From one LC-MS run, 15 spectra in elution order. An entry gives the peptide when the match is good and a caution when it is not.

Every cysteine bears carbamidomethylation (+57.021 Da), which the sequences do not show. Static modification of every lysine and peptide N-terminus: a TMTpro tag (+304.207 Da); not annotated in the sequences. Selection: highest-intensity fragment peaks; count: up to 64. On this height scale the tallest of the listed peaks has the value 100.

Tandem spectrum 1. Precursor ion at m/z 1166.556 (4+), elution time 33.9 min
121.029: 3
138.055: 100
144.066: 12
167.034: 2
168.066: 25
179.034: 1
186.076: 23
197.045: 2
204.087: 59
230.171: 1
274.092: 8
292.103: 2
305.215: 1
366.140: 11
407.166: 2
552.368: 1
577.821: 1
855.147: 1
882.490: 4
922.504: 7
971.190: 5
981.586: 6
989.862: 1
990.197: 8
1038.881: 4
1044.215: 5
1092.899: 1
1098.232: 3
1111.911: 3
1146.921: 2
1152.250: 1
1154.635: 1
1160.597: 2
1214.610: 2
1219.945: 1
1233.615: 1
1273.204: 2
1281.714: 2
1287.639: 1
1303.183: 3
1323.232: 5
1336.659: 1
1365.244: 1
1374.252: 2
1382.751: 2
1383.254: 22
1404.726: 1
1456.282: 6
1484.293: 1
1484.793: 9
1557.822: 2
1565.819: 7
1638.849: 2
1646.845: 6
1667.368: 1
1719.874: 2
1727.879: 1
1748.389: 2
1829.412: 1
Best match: KEDALN[Glycan:HexNAc5Hex4Fuc1NeuAc1]ETRESETK, probability 90%
Share of listed intensity explained: 86%; Source protein: Clusterin (CLU, P10909); Protein's organism: Homo sapiens; Order not shown by the fragments: K1-D3, A4-E7, T8-E12, T13-K14
Ion assignments: 552.37 y2, 1154.64 y7, 577.82 y7^2+, 981.59 b3, 138.06 ox HexNAc fragment, 144.07 ox HexNAc fragment, 168.07 ox HexNAc-2H2O, 186.08 ox HexNAc-H2O, 204.09 ox HexNAc, 274.09 ox NeuAc-H2O, 292.10 ox NeuAc, 366.14 ox HexHexNAc, 922.50 Y1^3+, 971.19 Y1+Fuc^3+, 990.20 Y2^3+, 1038.88 Y2+Fuc^3+, 1044.22 Y3^3+, 1098.23 Y4^3+, 1152.25 Y5^3+, 1281.71 Y0^2+, 1383.25 Y1^2+, 1456.28 Y1+Fuc^2+, 1484.79 Y2^2+, 1557.82 Y2+Fuc^2+, 1565.82 Y3^2+, 1646.85 Y4^2+, 1727.88 Y5^2+, 305.22 cleaved tag

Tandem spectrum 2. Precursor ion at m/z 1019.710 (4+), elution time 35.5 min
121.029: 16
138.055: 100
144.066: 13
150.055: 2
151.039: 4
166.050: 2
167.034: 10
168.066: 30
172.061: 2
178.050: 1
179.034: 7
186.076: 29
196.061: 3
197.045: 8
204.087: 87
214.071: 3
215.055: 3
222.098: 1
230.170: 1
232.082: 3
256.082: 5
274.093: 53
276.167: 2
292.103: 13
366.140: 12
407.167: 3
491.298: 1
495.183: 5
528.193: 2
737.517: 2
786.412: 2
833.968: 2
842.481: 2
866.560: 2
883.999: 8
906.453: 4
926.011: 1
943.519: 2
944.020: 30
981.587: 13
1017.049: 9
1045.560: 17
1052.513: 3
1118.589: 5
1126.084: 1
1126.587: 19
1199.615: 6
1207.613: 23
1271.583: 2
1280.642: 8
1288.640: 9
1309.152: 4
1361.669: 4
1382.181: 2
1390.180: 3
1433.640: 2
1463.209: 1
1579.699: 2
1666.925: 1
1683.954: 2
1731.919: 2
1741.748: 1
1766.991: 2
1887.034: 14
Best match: KEDALN[Glycan:HexNAc5Hex4Fuc1NeuAc2]ETR, probability 90%
Share of listed intensity explained: 78%; Source protein: Clusterin (CLU, P10909); Protein's organism: Homo sapiens; Order not shown by the fragments: A4-E7, T8-R9
Ion assignments: 276.17 y2, 737.52 b1, 866.56 b2, 981.59 b3, 491.30 b3^2+, 138.06 ox HexNAc fragment, 144.07 ox HexNAc fragment, 168.07 ox HexNAc-2H2O, 186.08 ox HexNAc-H2O, 204.09 ox HexNAc, 274.09 ox NeuAc-H2O, 292.10 ox NeuAc, 366.14 ox HexHexNAc, 528.19 ox Hex2HexNAc, 842.48 Y0^2+, 944.02 Y1^2+, 1017.05 Y1+Fuc^2+, 1045.56 Y2^2+, 1118.59 Y2+Fuc^2+, 1126.59 Y3^2+, 1207.61 Y4^2+, 1288.64 Y5^2+, 1683.95 Y0, 1887.03 Y1

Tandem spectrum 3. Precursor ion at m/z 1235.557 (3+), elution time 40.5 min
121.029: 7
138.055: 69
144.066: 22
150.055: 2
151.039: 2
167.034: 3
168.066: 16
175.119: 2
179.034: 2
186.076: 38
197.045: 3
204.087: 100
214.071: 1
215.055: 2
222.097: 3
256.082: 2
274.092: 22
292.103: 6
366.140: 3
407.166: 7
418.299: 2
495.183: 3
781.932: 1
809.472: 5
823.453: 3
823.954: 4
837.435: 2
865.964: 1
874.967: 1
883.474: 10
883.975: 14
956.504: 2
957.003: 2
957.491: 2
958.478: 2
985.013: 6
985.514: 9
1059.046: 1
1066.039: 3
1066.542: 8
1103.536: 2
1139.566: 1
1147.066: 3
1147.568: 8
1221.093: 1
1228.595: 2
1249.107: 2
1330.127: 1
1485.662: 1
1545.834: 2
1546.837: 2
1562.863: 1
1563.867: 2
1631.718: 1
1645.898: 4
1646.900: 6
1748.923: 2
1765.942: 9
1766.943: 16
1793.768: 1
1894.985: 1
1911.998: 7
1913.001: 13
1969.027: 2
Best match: LYLDHNN[Glycan:HexNAc6Hex3Fuc1NeuAc1]LTR, probability 90%
Share of listed intensity explained: 82%; Source protein: Fibromodulin (FMOD, Q06828); Protein's organism: Homo sapiens; Order not shown by the fragments: Y2-D4, H5-T9
Ion assignments: 175.12 y1, 418.30 b1, 809.47 b4, 138.06 ox HexNAc fragment, 144.07 ox HexNAc fragment, 168.07 ox HexNAc-2H2O, 186.08 ox HexNAc-H2O, 204.09 ox HexNAc, 274.09 ox NeuAc-H2O, 292.10 ox NeuAc, 366.14 ox HexHexNAc, 781.93 Y0^2+, 883.47 Y1^2+, 956.50 Y1+Fuc^2+, 985.01 Y2^2+, 1066.04 Y3^2+, 1147.07 Y4^2+, 1562.86 Y0, 1765.94 Y1, 1912.00 Y1+Fuc, 1969.03 Y2, 883.98 Y1^2+ 13C, 957.00 Y1+Fuc^2+ 13C, 985.51 Y2^2+ 13C, 1066.54 Y3^2+ 13C, 1147.57 Y4^2+ 13C, 1563.87 Y0 13C, 1766.94 Y1 13C, 1913.00 Y1+Fuc 13C

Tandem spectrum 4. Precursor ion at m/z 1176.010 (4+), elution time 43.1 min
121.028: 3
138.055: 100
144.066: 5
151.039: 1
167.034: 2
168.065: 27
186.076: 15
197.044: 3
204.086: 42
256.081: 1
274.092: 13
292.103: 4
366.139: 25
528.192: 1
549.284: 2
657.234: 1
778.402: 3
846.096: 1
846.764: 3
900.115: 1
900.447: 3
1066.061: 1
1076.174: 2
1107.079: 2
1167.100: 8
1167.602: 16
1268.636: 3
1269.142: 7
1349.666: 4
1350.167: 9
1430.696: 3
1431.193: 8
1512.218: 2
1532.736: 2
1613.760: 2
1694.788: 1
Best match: no reliable match

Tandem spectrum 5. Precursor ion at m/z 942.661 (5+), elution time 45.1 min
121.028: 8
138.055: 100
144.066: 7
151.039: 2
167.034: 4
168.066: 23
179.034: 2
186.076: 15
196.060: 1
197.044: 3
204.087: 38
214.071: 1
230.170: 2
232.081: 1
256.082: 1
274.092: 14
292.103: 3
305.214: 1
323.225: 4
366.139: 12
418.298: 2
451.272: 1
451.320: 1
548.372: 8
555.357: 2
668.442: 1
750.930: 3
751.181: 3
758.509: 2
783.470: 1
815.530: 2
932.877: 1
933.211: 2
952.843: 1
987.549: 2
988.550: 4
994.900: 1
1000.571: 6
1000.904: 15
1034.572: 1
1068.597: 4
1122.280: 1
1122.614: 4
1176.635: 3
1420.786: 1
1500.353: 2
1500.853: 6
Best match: none found

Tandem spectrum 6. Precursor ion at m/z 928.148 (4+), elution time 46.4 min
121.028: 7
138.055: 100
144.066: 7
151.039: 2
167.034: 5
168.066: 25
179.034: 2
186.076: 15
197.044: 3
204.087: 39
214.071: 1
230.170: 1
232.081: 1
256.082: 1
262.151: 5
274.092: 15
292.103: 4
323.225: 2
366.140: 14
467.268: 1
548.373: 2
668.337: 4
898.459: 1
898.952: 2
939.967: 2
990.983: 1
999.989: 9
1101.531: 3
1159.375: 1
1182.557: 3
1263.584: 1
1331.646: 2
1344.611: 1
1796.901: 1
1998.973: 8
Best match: FEN[Glycan:HexNAc4Hex5NeuAc1]QTGFPPPDSR, probability 90%
Share of listed intensity explained: 87%; Source protein: Versican core protein (VCAN, P13611); Protein's organism: Homo sapiens; Order not shown by the fragments: E2-N3, Q4-F7, P8-D11, S12-R13
Ion assignments: 262.15 y2, 668.34 y6, 1101.53 y10, 1344.61 y12, 138.06 ox HexNAc fragment, 144.07 ox HexNAc fragment, 168.07 ox HexNAc-2H2O, 186.08 ox HexNAc-H2O, 204.09 ox HexNAc, 274.09 ox NeuAc-H2O, 292.10 ox NeuAc, 366.14 ox HexHexNAc, 898.46 Y0^2+, 999.99 Y1^2+, 1182.56 Y3^2+, 1263.58 Y4^2+, 1998.97 Y1

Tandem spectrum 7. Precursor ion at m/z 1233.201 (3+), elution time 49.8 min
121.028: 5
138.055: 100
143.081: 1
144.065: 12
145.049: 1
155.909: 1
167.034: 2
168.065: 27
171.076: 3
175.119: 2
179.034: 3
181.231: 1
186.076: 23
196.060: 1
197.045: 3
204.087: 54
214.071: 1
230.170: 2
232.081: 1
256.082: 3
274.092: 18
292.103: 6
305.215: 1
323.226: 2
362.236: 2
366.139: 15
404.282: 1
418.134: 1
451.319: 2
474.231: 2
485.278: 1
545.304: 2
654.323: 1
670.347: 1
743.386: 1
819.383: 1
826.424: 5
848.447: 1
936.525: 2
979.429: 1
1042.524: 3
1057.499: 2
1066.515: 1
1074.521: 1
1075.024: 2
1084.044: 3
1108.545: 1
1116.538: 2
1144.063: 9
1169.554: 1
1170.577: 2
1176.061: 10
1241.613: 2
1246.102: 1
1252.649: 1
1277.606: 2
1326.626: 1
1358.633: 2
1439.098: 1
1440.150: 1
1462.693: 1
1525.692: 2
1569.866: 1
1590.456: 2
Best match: GTFTDCALAN[Glycan:HexNAc3Hex4NeuAc1]M[Oxidation]TEQIR as its M+1 isotope, probability 90%
Share of listed intensity explained: 77%; Source protein: Collagen alpha-2(VI) chain (COL6A2, P12110); Protein's organism: Homo sapiens; Order not shown by the fragments: T2-D5, C6-A7, N10-T12, E13-I15
Ion assignments: 175.12 y1, 545.30 y4, 362.24 b1, 826.42 b5, 1057.50 b7, 1170.58 b8, 1241.61 b9, 1074.52 y9-NH3, 138.06 ox HexNAc fragment, 144.07 ox HexNAc fragment, 168.07 ox HexNAc-2H2O, 186.08 ox HexNAc-H2O, 204.09 ox HexNAc, 274.09 ox NeuAc-H2O, 292.10 ox NeuAc, 366.14 ox HexHexNAc, 1176.06 Y1^2+, 1277.61 Y2^2+, 1358.63 Y3^2+, 305.22 cleaved tag

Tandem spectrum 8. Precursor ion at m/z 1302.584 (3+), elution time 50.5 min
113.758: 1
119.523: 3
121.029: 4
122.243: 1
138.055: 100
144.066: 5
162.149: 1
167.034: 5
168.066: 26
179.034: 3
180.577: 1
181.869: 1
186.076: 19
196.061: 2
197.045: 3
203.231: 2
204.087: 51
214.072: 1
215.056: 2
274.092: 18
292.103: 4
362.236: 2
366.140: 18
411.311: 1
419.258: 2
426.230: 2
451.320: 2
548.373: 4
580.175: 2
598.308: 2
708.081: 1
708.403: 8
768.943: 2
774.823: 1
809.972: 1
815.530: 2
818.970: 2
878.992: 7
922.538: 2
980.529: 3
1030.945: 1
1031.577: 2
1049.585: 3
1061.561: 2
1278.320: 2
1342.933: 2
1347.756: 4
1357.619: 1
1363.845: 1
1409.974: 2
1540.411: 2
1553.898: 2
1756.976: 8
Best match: GGNVTLPCK, glycosylated (about 2352 Da of glycan, composition uncertain), probability 90%
Ion assignments: 451.32 y1, 708.40 y3, 922.54 y5, 362.24 b1, 419.26 b2, 138.06 ox HexNAc fragment, 144.07 ox HexNAc fragment, 168.07 ox HexNAc-2H2O, 186.08 ox HexNAc-H2O, 204.09 ox HexNAc, 274.09 ox NeuAc-H2O, 292.10 ox NeuAc, 366.14 ox HexHexNAc, 878.99 Y1^2+, 980.53 Y2^2+, 1061.56 Y3^2+, 1553.90 Y0, 1756.98 Y1

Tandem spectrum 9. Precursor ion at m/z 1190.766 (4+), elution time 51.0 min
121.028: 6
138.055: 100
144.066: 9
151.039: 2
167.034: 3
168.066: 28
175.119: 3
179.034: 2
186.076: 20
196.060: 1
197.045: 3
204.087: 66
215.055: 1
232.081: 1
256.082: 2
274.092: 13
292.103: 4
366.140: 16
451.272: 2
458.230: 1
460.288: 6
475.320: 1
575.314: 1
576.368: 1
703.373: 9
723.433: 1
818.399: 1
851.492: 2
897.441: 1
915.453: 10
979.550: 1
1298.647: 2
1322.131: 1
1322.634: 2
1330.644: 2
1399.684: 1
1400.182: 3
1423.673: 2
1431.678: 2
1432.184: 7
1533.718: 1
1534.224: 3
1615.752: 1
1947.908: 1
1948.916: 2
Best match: not identified

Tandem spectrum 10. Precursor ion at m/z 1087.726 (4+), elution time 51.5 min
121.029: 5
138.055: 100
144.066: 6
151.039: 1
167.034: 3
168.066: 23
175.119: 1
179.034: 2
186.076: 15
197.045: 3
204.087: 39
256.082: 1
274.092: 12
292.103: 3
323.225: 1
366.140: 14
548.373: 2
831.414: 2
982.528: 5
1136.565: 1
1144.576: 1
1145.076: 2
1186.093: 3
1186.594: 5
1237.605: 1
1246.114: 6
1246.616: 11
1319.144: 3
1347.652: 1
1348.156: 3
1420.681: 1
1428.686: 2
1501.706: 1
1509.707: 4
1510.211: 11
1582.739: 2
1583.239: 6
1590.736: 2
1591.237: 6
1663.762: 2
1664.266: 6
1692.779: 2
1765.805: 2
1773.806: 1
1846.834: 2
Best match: no confident match

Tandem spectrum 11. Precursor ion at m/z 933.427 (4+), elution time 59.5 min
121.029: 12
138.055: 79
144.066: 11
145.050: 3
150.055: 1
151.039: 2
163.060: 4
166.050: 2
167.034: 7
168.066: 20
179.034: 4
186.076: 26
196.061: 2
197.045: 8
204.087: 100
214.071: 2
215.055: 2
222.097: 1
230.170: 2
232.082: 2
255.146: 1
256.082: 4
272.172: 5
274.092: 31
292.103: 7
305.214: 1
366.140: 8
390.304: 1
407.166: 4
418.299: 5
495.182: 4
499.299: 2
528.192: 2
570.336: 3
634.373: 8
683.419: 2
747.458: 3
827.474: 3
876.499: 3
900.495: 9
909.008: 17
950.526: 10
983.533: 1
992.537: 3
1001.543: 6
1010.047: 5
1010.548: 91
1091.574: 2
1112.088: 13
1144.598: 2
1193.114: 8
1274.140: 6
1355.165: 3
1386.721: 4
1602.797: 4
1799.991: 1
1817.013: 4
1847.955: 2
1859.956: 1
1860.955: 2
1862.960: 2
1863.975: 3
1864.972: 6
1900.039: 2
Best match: ITDIEN[Glycan:HexNAc4Hex5NeuAc1]GSLANIPR, probability 90%
Share of listed intensity explained: 78%; Source protein: Asporin (ASPN, Q9BXN1); Protein's organism: Homo sapiens; Order not shown by the fragments: T2-D3, G7-S8, N11-I12, P13-R14
Ion assignments: 272.17 y2, 499.30 y4, 570.34 y5, 683.42 y6, 827.47 y8, 418.30 b1, 634.37 b3, 747.46 b4, 876.50 b5, 255.15 y2-NH3, 390.30 a1, 138.06 ox HexNAc fragment, 144.07 ox HexNAc fragment, 168.07 ox HexNAc-2H2O, 186.08 ox HexNAc-H2O, 204.09 ox HexNAc, 274.09 ox NeuAc-H2O, 292.10 ox NeuAc, 366.14 ox HexHexNAc, 528.19 ox Hex2HexNAc, 909.01 Y0^2+, 1010.55 Y1^2+, 1112.09 Y2^2+, 1193.11 Y3^2+, 1274.14 Y4^2+, 1355.17 Y5^2+, 1817.01 Y0, 305.21 cleaved tag

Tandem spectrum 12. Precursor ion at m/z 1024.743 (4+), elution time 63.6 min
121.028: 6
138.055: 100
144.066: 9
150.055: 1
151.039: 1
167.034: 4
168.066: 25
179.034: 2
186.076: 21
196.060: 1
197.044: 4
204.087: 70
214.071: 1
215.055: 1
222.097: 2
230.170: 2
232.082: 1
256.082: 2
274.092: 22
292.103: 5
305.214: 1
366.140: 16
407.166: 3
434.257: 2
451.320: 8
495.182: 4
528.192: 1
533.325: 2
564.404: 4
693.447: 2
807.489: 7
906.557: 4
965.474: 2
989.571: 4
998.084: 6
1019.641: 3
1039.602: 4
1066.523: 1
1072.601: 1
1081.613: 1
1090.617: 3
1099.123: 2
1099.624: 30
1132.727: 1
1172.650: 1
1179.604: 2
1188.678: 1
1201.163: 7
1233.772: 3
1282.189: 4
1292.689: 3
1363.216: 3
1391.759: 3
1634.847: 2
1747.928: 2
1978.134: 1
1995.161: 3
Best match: EVN[Glycan:HexNAc5Hex4Fuc1NeuAc1]DTLLVNELK, probability 90%
Share of listed intensity explained: 84%; Source protein: Periostin (POSTN, Q15063); Protein's organism: Homo sapiens; Order not shown by the fragments: N3-D4
Ion assignments: 451.32 y1, 564.40 y2, 693.45 y3, 807.49 y4, 906.56 y5, 1019.64 y6, 1132.73 y7, 1233.77 y8, 434.26 b1, 533.33 b2, 1188.68 b8, 138.06 ox HexNAc fragment, 144.07 ox HexNAc fragment, 168.07 ox HexNAc-2H2O, 186.08 ox HexNAc-H2O, 204.09 ox HexNAc, 274.09 ox NeuAc-H2O, 292.10 ox NeuAc, 366.14 ox HexHexNAc, 528.19 ox Hex2HexNAc, 998.08 Y0^2+, 1099.62 Y1^2+, 1172.65 Y1+Fuc^2+, 1201.16 Y2^2+, 1282.19 Y3^2+, 1363.22 Y4^2+, 1995.16 Y0, 305.21 cleaved tag

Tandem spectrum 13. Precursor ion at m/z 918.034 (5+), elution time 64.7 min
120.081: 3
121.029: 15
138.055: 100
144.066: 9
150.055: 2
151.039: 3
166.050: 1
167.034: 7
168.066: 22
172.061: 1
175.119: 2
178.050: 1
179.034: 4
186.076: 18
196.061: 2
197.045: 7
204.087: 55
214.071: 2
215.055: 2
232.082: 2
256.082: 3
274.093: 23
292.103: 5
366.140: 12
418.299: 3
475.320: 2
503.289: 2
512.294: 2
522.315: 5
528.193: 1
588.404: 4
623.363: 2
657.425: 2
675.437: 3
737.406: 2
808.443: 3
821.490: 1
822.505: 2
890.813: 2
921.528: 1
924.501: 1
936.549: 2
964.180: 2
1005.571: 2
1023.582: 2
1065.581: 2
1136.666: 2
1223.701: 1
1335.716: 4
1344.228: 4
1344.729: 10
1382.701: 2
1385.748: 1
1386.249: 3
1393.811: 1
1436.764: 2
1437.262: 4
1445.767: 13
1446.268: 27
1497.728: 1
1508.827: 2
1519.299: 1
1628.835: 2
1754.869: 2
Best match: LGLSFNSISAVDNGSLANTPHLR, glycosylated (about 1899 Da of glycan, composition uncertain), probability 90%
Ion assignments: 175.12 y1, 522.32 y4, 623.36 y5, 737.41 y6, 808.44 y7, 921.53 y8, 1065.58 y10, 418.30 b1, 475.32 b2, 588.40 b3, 675.44 b4, 822.51 b5, 936.55 b6, 1023.58 b7, 1136.67 b8, 1223.70 b9, 1393.81 b11, 1508.83 b12, 657.43 b4-H2O, 1005.57 b7-H2O, 138.06 ox HexNAc fragment, 144.07 ox HexNAc fragment, 168.07 ox HexNAc-2H2O, 186.08 ox HexNAc-H2O, 204.09 ox HexNAc, 366.14 ox HexHexNAc, 528.19 ox Hex2HexNAc, 964.18 Y1^3+, 1344.23 Y0^2+, 1445.77 Y1^2+, 120.08 immonium F, 1344.73 Y0^2+ 13C, 1446.27 Y1^2+ 13C

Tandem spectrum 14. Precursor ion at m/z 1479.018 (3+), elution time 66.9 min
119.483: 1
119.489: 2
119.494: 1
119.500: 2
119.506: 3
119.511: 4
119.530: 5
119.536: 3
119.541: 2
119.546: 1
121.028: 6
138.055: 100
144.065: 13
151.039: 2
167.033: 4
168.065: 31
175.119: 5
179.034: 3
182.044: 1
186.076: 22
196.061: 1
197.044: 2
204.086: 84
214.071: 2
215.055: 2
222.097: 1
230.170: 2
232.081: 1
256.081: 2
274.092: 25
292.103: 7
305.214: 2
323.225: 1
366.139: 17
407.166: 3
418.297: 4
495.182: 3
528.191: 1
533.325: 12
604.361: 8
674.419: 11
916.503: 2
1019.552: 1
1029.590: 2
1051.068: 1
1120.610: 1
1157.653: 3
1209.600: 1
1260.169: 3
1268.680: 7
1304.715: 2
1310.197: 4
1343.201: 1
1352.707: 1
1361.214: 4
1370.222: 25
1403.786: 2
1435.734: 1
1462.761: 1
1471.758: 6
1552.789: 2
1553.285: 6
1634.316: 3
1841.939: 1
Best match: LDAPTNLQFVNETDSTVLVR with an N-glycan of about 1899 Da, composition not settled, probability 90%
Ion assignments: 175.12 y1, 674.42 y6, 418.30 b1, 533.33 b2, 604.36 b3, 916.50 b6, 1029.59 b7, 1157.65 b8, 1304.72 b9, 1403.79 b10, 138.06 ox HexNAc fragment, 144.07 ox HexNAc fragment, 168.07 ox HexNAc-2H2O, 186.08 ox HexNAc-H2O, 204.09 ox HexNAc, 366.14 ox HexHexNAc, 528.19 ox Hex2HexNAc, 1268.68 Y0^2+, 1370.22 Y1^2+, 1471.76 Y2^2+, 1552.79 Y3^2+, 305.21 cleaved tag, 1553.29 Y3^2+ 13C

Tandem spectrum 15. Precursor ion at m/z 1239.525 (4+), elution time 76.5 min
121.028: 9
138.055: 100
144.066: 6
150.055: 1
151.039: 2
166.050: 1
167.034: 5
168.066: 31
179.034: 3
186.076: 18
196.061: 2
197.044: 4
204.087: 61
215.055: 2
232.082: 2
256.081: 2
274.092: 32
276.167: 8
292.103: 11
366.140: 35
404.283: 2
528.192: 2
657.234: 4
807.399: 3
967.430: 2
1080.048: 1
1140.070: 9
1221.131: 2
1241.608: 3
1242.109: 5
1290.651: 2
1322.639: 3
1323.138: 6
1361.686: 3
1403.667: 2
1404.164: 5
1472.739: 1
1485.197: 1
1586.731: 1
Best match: VCQDCPLLAPLNDTR carrying about 2879 Da of N-glycan of unsettled composition, probability 90%
Ion assignments: 276.17 y2, 404.28 b1, 807.40 b4, 967.43 b5, 1290.65 b8, 1361.69 b9, 138.06 ox HexNAc fragment, 144.07 ox HexNAc fragment, 168.07 ox HexNAc-2H2O, 186.08 ox HexNAc-H2O, 204.09 ox HexNAc, 274.09 ox NeuAc-H2O, 292.10 ox NeuAc, 366.14 ox HexHexNAc, 528.19 ox Hex2HexNAc, 657.23 ox HexHexNAcNeuAc, 1140.07 Y1^2+, 1241.61 Y2^2+, 1322.64 Y3^2+, 1403.67 Y4^2+, 1242.11 Y2^2+ 13C, 1323.14 Y3^2+ 13C, 1404.16 Y4^2+ 13C

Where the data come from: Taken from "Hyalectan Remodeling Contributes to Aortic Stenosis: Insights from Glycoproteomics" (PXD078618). Derived from Homo sapiens. Glycoproteomic profiling of human aortic valve leaflets to study extracellular matrix and proteoglycan (hyalectan) remodeling in calcific aortic valve disease. Control valves from transplant donors were compared with noncalcified and calcified regions of diseased valves, multiplexed by TMTpro labelling with a pooled reference channel. Guanidine HCl extracts of valve leaflets; reduction, alkylation, trypsin/LysC digestion, C18 cleanup, TMTpro 16plex labelling, HILIC-Z glycopeptide enrichment into 16 fractions; nanoLC C18 on Orbitrap Ascend with HCD-alt-EThcD. Recorded for this sample: material: aortic valve leaflet; extract: guanidine HCl extract, glycopeptide enriched (HILIC-Z); multiplexed groups: control valve, noncalcified and calcified regions of diseased valve, pooled reference. The peptides result from digestion with trypsin. Fragment spectra were generated by HCD and measured on Orbitrap Ascend.